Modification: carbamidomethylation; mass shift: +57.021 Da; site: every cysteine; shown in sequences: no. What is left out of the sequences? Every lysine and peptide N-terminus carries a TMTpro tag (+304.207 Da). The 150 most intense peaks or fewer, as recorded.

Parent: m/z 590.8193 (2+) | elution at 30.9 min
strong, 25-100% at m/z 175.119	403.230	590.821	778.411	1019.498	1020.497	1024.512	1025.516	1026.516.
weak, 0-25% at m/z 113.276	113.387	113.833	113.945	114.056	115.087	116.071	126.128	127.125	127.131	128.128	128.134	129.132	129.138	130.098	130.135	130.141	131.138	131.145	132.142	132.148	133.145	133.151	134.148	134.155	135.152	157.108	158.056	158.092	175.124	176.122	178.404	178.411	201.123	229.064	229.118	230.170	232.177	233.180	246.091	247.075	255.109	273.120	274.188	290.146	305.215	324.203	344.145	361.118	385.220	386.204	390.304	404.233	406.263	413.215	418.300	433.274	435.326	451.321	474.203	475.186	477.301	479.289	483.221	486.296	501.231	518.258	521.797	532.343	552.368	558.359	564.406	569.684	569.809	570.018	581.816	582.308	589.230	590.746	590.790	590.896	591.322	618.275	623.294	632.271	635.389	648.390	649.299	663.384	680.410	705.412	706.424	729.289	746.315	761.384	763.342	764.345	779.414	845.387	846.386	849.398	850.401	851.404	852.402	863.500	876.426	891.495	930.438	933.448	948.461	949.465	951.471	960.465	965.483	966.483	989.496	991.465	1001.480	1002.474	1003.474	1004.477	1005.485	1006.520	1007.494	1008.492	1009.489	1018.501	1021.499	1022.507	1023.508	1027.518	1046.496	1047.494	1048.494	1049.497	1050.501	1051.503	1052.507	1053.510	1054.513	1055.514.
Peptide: LNMDLDR
Certainty: 99%
Modified residues: only the fixed ones; Molecular formula: C43[13C]7H86N12[15N]2O16S; Mass error: -0.2 ppm; Matched intensity: 63%; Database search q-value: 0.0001; Precursor neutral mass: 1179.624 Da; Order taken from the database: none
Peak assignments:
reporter 126.128
reporter 127.125
reporter 127.131
reporter 128.128
reporter 128.134
reporter 129.132
reporter 129.138
reporter 130.135
reporter 130.141
reporter 131.138
reporter 131.145
reporter 132.142
reporter 132.148
reporter 133.145
reporter 133.151
reporter 134.148
reporter 134.155
reporter 135.152
y1-H2O 157.108
y1-NH3 158.092
y1 175.119
y1 isotope 176.122
y2-NH3 273.120
y2 290.146
tag ion 305.215
DLD internal 344.145
NMD internal 361.118
y3-H2O 385.220
y3-NH3 386.204
a1 390.304
y3 403.230
y3 isotope 404.233
b1 418.300
NMDL internal 474.203
MDLD internal 475.186
y4-NH3 501.231
y4 518.258
b2 532.343
parent-H2O 2+ 581.816
parent-NH3 2+ 582.308
parent 2+ 590.821
parent 2+ isotope 591.322
y5-NH3 632.271
a3 635.389
y5 649.299
b3 663.384
y6-NH3 746.315
b4-NH3 761.384
y6 763.342
y6 isotope 764.345
b4 778.411
b4 isotope 779.414
a5 863.500
b5 891.495
b6-NH3 989.496
b6 1006.520

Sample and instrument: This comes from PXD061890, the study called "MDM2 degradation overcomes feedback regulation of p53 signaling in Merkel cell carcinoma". The sample was obtained from Homo sapiens. The proteins underwent trypsin digestion. Recorded with HCD fragmentation (instrument: Orbitrap Fusion Lumos).